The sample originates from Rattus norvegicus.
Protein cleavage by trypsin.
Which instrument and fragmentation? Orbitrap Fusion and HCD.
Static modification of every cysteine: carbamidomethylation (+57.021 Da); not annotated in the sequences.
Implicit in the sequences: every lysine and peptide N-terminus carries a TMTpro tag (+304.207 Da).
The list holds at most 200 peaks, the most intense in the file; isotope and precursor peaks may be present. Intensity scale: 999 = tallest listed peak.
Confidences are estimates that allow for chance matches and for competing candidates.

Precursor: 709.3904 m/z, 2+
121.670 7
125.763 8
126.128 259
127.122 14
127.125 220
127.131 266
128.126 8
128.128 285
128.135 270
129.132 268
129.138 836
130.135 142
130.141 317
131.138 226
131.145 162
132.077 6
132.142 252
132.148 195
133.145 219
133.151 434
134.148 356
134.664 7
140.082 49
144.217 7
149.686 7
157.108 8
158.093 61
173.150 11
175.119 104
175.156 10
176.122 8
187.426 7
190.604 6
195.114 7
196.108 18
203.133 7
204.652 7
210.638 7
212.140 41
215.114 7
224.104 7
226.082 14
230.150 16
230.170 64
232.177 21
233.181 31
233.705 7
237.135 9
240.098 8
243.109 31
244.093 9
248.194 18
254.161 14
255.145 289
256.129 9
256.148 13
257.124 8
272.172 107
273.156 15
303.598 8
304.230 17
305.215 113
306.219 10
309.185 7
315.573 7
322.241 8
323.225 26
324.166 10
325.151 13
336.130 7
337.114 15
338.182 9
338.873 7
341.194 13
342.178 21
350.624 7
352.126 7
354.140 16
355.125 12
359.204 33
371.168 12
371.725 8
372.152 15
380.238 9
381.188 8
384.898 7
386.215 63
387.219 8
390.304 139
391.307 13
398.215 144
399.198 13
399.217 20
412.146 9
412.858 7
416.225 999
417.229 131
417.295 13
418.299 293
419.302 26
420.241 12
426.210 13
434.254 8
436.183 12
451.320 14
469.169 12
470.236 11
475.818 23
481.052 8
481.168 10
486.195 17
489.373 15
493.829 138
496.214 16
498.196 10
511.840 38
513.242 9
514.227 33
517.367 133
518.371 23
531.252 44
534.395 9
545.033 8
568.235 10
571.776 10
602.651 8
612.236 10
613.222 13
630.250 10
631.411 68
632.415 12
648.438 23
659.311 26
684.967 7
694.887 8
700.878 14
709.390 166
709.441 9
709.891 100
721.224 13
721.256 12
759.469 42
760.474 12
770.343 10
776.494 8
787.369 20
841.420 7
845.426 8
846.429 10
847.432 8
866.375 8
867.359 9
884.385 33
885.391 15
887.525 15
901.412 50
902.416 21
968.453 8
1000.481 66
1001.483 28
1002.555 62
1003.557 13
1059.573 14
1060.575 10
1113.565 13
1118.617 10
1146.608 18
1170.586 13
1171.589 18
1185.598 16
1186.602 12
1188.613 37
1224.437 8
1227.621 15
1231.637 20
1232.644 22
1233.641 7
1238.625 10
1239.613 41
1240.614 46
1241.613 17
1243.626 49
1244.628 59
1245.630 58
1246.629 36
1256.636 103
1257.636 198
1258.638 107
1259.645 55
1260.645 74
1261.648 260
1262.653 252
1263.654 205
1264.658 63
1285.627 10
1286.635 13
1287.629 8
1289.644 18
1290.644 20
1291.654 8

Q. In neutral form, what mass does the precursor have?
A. Computed: 1416.766 Da. Method: (m/z − 1.00728) × 2.

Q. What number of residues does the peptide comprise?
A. Length: 10 residues.

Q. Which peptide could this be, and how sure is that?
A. LVNQQDGSPR
Confidence in the match: 99%

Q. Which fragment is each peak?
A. 175.119 -> y1 +R | 272.172 -> y2 +P | 359.204 -> y3 +S | 416.225 -> y4 +G | 531.252 -> y5 +D | 659.311 -> y6 +Q | 787.369 -> y7 +Q | 901.412 -> y8 +N | 1000.481 -> y9 +V | 418.299 -> b1 +L | 517.367 -> b2 +V | 631.411 -> b3 +N | 759.469 -> b4 +Q | 887.525 -> b5 +Q | 1002.555 -> b6 +D | 1059.573 -> b7 +G | 1146.608 -> b8 +S | 157.108 -> y1-H2O | 158.093 -> y1-NH3 | 254.161 -> y2-H2O | 255.145 -> y2-NH3 | 341.194 -> y3-H2O | 342.178 -> y3-NH3 | 398.215 -> y4-H2O | 399.198 -> y4-NH3 | 513.242 -> y5-H2O | 514.227 -> y5-NH3 | 257.124 -> y5-H2O++ | 770.343 -> y7-NH3 | 884.385 -> y8-NH3 | 390.304 -> a1 | 489.373 -> a2 | 1118.617 -> a8 | 700.878 -> precursor-NH3++ | 709.390 -> precursor++ | 215.114 -> internal NQ-CO | 243.109 -> internal NQ | 244.093 -> internal QD | 371.168 -> internal NQQ | 372.152 -> internal QQD | 470.236 -> internal VNQQ | 486.195 -> internal NQQD | 305.215 -> whole tag | 126.128 -> reporter | 127.122 -> reporter | 127.125 -> reporter | 127.131 -> reporter | 128.126 -> reporter | 128.128 -> reporter | 128.135 -> reporter | 129.132 -> reporter | 129.138 -> reporter | 130.135 -> reporter | 130.141 -> reporter | 131.138 -> reporter | 131.145 -> reporter | 132.142 -> reporter | 132.148 -> reporter | 133.145 -> reporter | 133.151 -> reporter | 134.148 -> reporter | 176.122 -> y1 iso1 | 256.148 -> y2-NH3 iso1 | 306.219 -> whole tag iso1 | 391.307 -> a1 iso1 | 399.217 -> y4-H2O iso1 | 417.229 -> y4 iso1 | 419.302 -> b1 iso1 | 518.371 -> b2 iso1 | 632.415 -> b3 iso1 | 709.891 -> precursor++ iso1 | 760.474 -> b4 iso1 | 885.391 -> y8-NH3 iso1 | 902.416 -> y8 iso1 | 1001.483 -> y9 iso1 | 1003.557 -> b6 iso1 | 1060.575 -> b7 iso1